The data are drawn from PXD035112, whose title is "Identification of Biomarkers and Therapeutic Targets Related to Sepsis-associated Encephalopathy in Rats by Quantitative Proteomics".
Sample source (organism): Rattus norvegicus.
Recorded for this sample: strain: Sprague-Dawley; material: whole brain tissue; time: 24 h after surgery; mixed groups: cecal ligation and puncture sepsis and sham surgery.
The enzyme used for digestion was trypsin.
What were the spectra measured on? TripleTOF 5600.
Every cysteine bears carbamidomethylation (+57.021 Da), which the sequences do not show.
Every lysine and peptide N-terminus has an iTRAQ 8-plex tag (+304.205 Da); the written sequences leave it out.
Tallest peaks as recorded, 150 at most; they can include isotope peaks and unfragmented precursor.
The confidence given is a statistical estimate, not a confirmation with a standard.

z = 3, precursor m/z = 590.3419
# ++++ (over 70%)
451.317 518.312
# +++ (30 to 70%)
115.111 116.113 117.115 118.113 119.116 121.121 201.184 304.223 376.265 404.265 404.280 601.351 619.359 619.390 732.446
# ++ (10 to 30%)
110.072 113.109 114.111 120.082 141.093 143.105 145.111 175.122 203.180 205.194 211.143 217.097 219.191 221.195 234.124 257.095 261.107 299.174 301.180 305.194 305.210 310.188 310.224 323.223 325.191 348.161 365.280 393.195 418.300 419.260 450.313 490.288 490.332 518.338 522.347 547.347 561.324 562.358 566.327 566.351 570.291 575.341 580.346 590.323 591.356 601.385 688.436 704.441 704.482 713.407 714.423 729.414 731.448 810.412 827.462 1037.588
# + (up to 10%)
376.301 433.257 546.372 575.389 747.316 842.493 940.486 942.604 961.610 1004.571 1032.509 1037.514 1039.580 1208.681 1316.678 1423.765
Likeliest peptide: VNTLPLNFDK
Probability correct: 0.99
Could also be: none found
Calculated monoisotopic mass: 1768.0344 Da; Error: -17.3 ppm; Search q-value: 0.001
Annotated peaks:
ion	m/z
y1	451.317
y2	566.351
y3	713.407
y4	827.462
y6	1037.588
b1	404.280
b2	518.312
b3	619.359
b4	732.446
b6	942.604
y4-NH3	810.412
b3-H2O	601.351
a2	490.332
tag ion	305.210
tag reporter	113.109
tag reporter	114.111
tag reporter	115.111
tag reporter	116.113
tag reporter	117.115
tag reporter	118.113
tag reporter	119.116
tag reporter	121.121